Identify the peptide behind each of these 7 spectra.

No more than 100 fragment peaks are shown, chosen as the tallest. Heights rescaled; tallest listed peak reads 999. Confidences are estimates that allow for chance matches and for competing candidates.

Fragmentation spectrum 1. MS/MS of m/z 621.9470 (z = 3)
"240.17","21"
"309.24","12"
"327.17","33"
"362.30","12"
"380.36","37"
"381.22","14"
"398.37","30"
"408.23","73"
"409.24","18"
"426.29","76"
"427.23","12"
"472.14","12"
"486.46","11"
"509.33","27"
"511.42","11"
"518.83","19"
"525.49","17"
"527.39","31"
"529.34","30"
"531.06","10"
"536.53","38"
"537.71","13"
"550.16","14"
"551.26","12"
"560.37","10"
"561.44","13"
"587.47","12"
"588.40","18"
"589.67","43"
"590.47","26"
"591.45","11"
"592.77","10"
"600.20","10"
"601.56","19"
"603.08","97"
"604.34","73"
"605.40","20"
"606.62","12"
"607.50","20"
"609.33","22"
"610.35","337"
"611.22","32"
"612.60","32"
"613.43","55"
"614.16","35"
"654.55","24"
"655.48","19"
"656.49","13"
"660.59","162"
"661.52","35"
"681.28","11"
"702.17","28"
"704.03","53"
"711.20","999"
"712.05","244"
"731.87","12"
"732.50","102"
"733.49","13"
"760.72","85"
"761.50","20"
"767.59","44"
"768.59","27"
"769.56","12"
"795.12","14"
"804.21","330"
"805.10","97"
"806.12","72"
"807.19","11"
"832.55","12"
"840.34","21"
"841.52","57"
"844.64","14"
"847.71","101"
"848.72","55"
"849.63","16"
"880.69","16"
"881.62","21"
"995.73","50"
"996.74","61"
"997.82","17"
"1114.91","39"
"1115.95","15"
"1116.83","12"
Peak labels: 529.34 y(9)++ | 603.08 y(10)++ | 660.59 y(11)++ | 711.20 y(12)++ | 760.72 y(13)++ | 804.21 y(14)++ | 240.17 b(2)-H2O | 327.17 b(3)-H2O | 426.29 b(4)-H2O | 427.23 b(4)-H2O isotope
Best hit: EQSVTDFDDHLDDISK, 0.99
Precursor mass error: +1.2 ppm

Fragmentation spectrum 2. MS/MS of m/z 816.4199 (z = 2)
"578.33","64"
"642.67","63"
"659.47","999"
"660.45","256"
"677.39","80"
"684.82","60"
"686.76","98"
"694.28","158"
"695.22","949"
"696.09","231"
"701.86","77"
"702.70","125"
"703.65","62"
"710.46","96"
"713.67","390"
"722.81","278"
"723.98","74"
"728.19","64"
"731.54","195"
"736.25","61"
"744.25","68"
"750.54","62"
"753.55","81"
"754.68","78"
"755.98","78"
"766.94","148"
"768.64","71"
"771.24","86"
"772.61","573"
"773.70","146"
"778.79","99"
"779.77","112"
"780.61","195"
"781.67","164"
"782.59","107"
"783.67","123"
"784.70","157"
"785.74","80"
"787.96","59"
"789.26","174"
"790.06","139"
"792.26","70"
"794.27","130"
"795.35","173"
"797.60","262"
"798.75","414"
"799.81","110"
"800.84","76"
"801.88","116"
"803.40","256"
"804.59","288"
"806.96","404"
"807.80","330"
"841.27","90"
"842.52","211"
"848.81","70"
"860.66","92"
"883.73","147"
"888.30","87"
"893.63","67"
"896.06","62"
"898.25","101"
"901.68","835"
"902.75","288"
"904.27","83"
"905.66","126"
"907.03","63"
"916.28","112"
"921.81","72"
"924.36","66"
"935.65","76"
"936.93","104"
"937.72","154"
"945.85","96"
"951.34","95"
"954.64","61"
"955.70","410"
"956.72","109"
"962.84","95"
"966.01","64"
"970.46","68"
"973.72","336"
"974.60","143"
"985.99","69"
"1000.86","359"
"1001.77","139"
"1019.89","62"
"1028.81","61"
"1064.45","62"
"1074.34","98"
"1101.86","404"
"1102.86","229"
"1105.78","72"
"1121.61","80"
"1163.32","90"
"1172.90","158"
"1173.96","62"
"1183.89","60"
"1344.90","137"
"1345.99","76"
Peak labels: 659.47 y(6) | 772.61 y(7) | 901.68 y(8) | 1000.86 y(9) | 1101.86 y(10) | 1172.90 y(11) | 1344.90 y(13) | 731.54 b(8) | 860.66 b(9) | 973.72 b(10) | 1183.89 b(12) | 842.52 b(9)-H2O | 955.70 b(10)-H2O | 713.67 b(8)-H2O or y(14)-H2O++ | 806.96 prec-H2O++ | 660.45 y(6) isotope | 773.70 y(7) isotope | 902.75 y(8) isotope | 956.72 b(10)-H2O isotope | 974.60 b(10) isotope | 1001.77 y(9) isotope | 1102.86 y(10) isotope | 1173.96 y(11) isotope | 1345.99 y(13) isotope
Best hit: TSVGDATVEIPLGNMK, 0.99
Precursor mass error: +1.0 ppm

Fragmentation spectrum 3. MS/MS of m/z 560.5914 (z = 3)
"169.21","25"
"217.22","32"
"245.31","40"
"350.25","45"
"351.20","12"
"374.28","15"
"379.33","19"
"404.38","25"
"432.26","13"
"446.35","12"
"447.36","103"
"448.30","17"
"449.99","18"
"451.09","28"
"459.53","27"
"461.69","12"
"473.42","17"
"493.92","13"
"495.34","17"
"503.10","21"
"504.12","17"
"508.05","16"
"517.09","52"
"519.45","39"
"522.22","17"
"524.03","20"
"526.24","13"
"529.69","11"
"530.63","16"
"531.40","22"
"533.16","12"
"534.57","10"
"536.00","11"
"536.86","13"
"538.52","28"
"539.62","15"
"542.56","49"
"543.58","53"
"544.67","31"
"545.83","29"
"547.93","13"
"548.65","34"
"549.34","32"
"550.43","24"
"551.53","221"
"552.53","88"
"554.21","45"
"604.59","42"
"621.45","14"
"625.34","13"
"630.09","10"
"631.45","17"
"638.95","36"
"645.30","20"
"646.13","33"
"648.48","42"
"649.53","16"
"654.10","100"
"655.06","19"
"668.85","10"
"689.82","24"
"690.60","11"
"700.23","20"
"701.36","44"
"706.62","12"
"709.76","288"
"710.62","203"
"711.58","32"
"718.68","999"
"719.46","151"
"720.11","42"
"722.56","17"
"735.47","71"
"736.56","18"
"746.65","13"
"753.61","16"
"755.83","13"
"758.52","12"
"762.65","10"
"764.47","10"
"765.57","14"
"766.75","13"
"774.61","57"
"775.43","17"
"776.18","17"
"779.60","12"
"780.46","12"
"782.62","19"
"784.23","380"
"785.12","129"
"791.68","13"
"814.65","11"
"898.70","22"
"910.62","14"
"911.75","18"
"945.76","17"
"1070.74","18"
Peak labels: 404.38 y(4) | 519.45 y(5) | 648.48 y(6) | 735.47 y(7) | 898.70 y(8) | 604.59 y(11)++ | 654.10 y(12)++ | 718.68 y(13)++ | 784.23 y(14)++ | 245.31 b(2) | 638.95 b(11)++ | 217.22 a(2) | 649.53 y(6) isotope | 736.56 y(7) isotope
Best hit: LMEVHGDYSEDTGVK, 0.99
Precursor mass error: +0.9 ppm

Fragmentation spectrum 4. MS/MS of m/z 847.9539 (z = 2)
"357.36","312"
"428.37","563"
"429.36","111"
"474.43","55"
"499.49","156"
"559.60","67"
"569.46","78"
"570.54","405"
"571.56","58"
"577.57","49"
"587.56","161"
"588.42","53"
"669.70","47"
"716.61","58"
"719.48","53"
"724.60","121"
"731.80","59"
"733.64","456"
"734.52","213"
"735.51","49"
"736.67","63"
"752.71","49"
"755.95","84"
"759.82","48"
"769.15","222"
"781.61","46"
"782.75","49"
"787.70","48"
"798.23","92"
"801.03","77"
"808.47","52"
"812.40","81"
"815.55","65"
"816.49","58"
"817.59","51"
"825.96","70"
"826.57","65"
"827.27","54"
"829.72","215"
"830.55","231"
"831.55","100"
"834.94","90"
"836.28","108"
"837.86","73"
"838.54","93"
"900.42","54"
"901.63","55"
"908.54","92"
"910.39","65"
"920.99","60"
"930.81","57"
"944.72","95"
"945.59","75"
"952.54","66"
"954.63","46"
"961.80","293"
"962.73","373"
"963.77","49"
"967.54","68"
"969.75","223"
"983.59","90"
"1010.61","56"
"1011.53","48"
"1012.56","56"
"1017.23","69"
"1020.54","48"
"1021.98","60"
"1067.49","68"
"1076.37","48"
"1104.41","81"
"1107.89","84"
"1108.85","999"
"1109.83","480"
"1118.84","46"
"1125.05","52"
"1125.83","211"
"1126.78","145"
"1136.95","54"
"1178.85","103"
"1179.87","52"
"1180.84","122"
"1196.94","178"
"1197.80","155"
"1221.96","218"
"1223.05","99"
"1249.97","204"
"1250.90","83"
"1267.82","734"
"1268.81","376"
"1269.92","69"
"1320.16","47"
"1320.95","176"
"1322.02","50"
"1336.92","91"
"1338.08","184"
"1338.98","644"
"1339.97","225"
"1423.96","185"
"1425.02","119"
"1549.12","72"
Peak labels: 357.36 y(3) | 428.37 y(4) | 499.49 y(5) | 570.54 y(6) | 733.64 y(7) | 961.80 y(9) | 1108.85 y(10) | 1221.96 y(11) | 1336.92 y(12) | 1423.96 y(13) | 769.15 y(14)++ | 474.43 b(5) | 587.56 b(6) | 962.73 b(9) | 1125.83 b(10) | 1196.94 b(11) | 1267.82 b(12) | 1338.98 b(13) | 1549.12 b(15) | 829.72 y(8)-NH3 | 569.46 b(6)-H2O | 1178.85 b(11)-H2O | 1320.95 b(13)-H2O | 559.60 a(6) | 944.72 b(9)-H2O or y(9)-NH3 | 429.36 y(4) isotope | 571.56 y(6) isotope | 588.42 b(6) isotope | 963.77 b(9) isotope | 1109.83 y(10) isotope | 1126.78 b(10) isotope | 1179.87 b(11)-H2O isotope | 1197.80 b(11) isotope | 1223.05 y(11) isotope | 1268.81 b(12) isotope | 1322.02 b(13)-H2O isotope | 1339.97 b(13) isotope | 1425.02 y(13) isotope
Best hit: SALSDIFDLYAAAPIK, 0.99
Precursor mass error: +0.3 ppm

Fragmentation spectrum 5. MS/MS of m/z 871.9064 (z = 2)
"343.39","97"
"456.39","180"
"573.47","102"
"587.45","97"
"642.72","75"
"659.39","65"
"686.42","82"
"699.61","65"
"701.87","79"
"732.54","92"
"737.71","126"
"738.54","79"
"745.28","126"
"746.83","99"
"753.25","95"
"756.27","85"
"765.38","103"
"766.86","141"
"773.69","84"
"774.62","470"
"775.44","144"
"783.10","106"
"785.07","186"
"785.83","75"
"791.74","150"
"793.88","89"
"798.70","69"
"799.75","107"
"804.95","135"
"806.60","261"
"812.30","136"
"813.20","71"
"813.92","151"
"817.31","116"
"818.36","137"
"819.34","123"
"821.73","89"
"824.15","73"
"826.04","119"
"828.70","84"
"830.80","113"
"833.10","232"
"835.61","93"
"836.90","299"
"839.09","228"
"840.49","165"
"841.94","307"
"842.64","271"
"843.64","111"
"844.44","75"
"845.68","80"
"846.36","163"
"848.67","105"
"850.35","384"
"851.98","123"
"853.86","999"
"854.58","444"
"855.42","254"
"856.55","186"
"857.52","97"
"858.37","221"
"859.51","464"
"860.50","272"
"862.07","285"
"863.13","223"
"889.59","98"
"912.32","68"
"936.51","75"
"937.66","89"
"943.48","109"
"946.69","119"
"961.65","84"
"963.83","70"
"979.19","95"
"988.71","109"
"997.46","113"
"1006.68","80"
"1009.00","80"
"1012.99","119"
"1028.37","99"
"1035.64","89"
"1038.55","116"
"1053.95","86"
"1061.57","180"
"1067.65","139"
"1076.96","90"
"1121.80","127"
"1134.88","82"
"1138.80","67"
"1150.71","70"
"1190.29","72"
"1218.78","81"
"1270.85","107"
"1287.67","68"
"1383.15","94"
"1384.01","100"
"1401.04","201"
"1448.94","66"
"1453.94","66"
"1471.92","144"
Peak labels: 343.39 y(3) | 456.39 y(4) | 587.45 y(5) | 859.51 y(8) | 988.71 y(9) | 1218.78 y(11) | 1448.94 y(13) | 798.70 y(14)++ | 1287.67 b(11) | 860.50 y(8) isotope
Best hit: FFTETEENSAMLAPR, 0.90
Precursor mass error: +0.1 ppm

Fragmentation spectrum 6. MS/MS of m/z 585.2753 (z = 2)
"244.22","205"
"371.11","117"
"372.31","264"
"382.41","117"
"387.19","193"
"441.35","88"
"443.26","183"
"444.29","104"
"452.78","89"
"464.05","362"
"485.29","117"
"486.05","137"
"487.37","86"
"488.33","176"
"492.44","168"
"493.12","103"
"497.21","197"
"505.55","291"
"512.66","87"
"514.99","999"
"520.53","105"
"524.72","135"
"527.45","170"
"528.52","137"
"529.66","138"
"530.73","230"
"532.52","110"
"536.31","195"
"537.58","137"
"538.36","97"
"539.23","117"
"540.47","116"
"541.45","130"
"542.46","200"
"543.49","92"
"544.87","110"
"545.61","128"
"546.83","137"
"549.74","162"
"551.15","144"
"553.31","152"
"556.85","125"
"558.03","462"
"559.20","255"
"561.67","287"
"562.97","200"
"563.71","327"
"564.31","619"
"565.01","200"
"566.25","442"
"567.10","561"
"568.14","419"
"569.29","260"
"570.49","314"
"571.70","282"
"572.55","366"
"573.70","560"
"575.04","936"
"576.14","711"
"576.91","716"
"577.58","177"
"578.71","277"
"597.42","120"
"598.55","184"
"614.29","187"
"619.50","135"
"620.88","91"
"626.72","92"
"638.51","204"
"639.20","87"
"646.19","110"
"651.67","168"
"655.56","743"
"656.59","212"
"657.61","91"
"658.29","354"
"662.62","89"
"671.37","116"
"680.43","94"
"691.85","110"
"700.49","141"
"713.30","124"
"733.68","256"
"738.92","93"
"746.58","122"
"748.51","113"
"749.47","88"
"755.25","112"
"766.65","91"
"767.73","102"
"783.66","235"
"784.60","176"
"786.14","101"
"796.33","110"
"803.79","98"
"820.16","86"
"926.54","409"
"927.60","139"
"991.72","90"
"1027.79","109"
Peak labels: 244.22 y(2) | 372.31 y(4) | 487.37 y(5) | 655.56 y(7) | 783.66 y(8) | 387.19 b(4) | 926.54 b(10) | 497.21 b(5)-H2O | 656.59 y(7) isotope | 927.60 b(10) isotope
Best hit: AADEQAPDGAPK, 0.99
Precursor mass error: +0.0 ppm

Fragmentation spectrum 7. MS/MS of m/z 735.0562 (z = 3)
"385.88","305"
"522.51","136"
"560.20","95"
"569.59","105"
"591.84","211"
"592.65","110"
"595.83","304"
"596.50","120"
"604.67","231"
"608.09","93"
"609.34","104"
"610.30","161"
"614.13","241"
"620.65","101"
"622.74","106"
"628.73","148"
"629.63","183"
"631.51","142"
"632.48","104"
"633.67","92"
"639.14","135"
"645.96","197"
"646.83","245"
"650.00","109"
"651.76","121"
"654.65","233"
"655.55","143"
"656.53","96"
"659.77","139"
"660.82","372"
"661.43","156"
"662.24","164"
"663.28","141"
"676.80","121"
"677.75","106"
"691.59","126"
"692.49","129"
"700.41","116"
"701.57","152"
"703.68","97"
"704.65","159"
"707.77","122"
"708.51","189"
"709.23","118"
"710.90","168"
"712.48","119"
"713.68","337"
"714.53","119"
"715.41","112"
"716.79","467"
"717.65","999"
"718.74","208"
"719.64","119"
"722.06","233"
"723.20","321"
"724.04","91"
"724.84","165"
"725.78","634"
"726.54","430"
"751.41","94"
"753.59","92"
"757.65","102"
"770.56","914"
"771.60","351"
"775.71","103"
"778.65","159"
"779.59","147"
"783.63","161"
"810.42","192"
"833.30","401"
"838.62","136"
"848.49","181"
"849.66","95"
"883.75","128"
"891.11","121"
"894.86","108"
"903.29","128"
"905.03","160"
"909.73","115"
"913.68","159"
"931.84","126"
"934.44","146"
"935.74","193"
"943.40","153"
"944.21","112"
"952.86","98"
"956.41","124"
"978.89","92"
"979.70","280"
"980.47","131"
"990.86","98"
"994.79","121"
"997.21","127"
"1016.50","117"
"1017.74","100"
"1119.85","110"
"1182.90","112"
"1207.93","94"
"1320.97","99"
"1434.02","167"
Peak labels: 770.56 y(6) | 385.88 y(6)++ | 591.84 y(9)++ | 724.84 y(11)++ | 838.62 y(13)++ | 660.82 b(11)++ | 717.65 b(12)++ | 609.34 b(6)-H2O | 771.60 y(6) isotope
Best hit: EGLDLVQHEWLLPQIEQR, 0.98
Precursor mass error: +1.6 ppm

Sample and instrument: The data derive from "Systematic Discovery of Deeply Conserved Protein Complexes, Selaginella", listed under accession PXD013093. Sample from Selaginella moellendorffii. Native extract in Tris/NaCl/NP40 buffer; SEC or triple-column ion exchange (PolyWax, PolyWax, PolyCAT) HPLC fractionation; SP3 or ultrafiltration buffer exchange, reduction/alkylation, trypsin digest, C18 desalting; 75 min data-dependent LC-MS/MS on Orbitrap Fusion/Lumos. Enzymatic digestion was performed using trypsin. Measured on Orbitrap Fusion Lumos. Expect fragment mass errors of up to 0.5 m/z.